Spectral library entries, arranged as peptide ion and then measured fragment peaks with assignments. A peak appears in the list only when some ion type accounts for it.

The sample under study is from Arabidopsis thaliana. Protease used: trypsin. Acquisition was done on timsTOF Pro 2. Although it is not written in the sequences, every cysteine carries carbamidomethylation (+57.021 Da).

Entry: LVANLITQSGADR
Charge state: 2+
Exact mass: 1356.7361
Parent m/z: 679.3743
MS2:
418.206 | 87 y4
494.301 | 71 b5-NH3
505.236 | 185 y5
511.324 | 256 b5
573.303 | 327 y11++
616.272 | 88 y6-NH3
624.411 | 213 b6
633.286 | 76 y6
670.366 | 89 p-H2O++
725.453 | 137 b7
734.340 | 1000 y7
829.411 | 85 y8-H2O
847.425 | 779 y8
1145.591 | 226 y11
ID confidence: 0.99